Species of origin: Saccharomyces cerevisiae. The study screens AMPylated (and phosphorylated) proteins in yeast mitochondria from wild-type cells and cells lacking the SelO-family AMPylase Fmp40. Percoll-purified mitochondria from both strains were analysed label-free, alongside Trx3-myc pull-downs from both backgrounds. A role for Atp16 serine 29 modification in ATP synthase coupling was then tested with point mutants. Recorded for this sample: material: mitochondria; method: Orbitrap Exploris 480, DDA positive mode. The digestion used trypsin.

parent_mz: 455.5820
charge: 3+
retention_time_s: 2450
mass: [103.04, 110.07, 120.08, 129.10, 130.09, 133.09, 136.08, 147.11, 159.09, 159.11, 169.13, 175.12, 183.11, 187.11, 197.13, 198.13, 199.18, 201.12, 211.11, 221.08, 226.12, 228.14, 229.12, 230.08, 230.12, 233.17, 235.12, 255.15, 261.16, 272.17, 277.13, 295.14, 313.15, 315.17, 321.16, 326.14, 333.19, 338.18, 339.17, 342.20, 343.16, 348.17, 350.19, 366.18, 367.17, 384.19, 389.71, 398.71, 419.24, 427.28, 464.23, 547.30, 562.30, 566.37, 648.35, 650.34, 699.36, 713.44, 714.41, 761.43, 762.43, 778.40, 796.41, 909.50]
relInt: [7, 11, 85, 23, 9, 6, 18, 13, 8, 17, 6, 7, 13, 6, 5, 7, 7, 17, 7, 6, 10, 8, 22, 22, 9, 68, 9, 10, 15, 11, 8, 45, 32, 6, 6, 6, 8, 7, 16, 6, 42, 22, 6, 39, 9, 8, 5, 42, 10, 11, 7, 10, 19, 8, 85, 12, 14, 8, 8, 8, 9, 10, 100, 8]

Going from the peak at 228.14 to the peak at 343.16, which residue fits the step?
Measured gap 115.02 versus residue mass 115.03: a match to aspartate (D).

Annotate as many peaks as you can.
110.07: imm(H)
129.10: y1-18
130.09: y1-17
147.11: y1
159.09: imm(W)
211.11: b2-17
228.14: b2
315.17: a3
326.14: b3-17
333.19: y2
343.16: b3
350.19: y5(2+)
367.17: int(HTQ)
389.71: y6-18(2+)
398.71: y6(2+)
464.23: int(PHTQ)
562.30: y4
699.36: y5
778.40: y6-18
796.41: y6
909.50: y7

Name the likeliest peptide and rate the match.
LNDLIPHTQWK
Confidence: high
Another precursor seems to contribute: FITQFPR, charge 2, m/z 454.75; its peaks: y1 175.12, b2 261.16, y2 272.17, y3 419.24, y4 547.30, y5 648.35, y6 761.43